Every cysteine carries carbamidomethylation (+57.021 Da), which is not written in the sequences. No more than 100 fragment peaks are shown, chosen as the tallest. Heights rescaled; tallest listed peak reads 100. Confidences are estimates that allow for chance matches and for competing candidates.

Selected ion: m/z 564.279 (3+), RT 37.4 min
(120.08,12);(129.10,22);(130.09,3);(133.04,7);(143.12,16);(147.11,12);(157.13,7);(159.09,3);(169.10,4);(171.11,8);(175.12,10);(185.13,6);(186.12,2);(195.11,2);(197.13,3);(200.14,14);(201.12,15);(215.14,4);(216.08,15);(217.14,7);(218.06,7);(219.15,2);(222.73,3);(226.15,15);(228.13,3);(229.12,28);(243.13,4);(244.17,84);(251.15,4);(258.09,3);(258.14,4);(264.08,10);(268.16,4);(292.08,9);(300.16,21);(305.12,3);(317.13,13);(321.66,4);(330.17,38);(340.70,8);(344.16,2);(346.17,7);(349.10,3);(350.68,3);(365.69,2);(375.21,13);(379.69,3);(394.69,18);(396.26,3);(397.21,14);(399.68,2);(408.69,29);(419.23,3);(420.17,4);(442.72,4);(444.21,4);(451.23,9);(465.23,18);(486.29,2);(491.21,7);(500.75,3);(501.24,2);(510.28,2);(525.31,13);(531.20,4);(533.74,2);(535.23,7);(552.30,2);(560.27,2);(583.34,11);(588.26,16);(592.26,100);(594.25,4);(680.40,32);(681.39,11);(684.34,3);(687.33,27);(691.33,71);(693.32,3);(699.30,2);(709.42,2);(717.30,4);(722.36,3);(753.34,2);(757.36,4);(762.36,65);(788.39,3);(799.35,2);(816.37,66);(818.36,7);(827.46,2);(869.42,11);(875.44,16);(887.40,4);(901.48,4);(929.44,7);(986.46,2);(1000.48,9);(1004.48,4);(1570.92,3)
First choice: CMKPAVELAVGCMPK
Certainty: 99%
Modifications: only the fixed ones
Molecular formula: C71H123N19O20S4
Calculated monoisotopic mass: 1689.8075 Da
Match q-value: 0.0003
Source protein: Uncharacterized protein (PSYICH_LOCUS2975, A0A9P0CKX7)
Residues: 100-114
Measured neutral mass: 1689.815 Da
Stretches of unproven order: C1-M2, P4-A5
Identified fragments:
y1-H2O: 129.10
y1-NH3: 130.09
a1: 133.04
int. AV-CO: 143.12
y1: 147.11
int. LA-CO: 157.13
int. PA: 169.10
int. AV: 171.11
int. LA: 185.13
int. VE-CO: 201.12
int. EL-CO: 215.14
int. GC: 218.06
y2-H2O: 226.15
int. AVG: 228.13
int. VE: 229.12
int. EL: 243.13
y2: 244.17
a2: 264.08
int. PAV: 268.16
b2: 292.08
int. AVE: 300.16
int. VGC: 317.13
b6++: 344.16
y6++: 346.17
int. GCM: 349.10
y3: 375.21
int. KPAV: 396.26
int. PAVE: 397.21
b7-H2O++: 399.68
b7++: 408.69
b3: 420.17
b8++: 465.23
b9++: 500.75
y4: 535.23
a5: 560.27
b5: 588.26
y5: 592.26
b6: 687.33
y6: 691.33
y7: 762.36
b7-NH3: 799.35
b7: 816.37
y8: 875.44
b9: 1000.48
y9: 1004.48

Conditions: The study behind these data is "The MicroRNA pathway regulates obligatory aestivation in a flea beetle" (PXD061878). Derived from Psylliodes chrysocephalus. The sample: material: whole body, adult females (pool of 4). Proteolysis was carried out with trypsin. The instrument in this experiment was Q Exactive; ions were fragmented by HCD.